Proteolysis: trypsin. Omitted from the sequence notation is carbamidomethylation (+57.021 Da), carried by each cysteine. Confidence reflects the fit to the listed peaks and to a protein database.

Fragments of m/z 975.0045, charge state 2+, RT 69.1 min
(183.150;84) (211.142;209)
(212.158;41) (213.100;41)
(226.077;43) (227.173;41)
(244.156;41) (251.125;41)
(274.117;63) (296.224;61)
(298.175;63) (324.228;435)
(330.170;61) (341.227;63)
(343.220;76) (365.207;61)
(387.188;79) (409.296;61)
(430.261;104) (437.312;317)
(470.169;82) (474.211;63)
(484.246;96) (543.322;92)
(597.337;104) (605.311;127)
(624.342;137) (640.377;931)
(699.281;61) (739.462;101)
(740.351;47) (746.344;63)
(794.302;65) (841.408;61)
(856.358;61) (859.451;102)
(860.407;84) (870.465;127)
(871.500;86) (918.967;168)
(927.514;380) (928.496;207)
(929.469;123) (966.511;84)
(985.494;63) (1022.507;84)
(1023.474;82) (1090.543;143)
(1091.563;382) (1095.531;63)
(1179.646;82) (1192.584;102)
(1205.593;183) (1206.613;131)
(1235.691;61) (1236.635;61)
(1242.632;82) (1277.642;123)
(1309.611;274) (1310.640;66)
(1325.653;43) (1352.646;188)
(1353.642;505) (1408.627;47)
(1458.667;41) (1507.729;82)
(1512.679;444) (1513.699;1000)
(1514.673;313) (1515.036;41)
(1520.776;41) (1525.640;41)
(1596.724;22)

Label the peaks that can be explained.
543.322 y5
640.377 y6 +P
927.514 y9 +GMV
1205.593 y11 +DY
1352.646 y12 +F
1512.679 y13 +C
211.142 b2 +LP
324.228 b3 +I
437.312 b4 +I
597.337 b5 +C
859.451 b7 +FD
1022.507 b8 +Y
1309.611 b11 +GMV
183.150 a2
298.175 internal-PIS

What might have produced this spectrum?
LPIICFDYGMVPISAPR
Assignment confidence: 99%

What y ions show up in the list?
y5, y6, y9, y11, y12 and y13.

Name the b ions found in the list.
b2, b3, b4, b5, b7, b8 and b11.

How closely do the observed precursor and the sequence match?
Since the calculated m/z is 975.0048, the error works out to -0.3 ppm.

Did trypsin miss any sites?
None.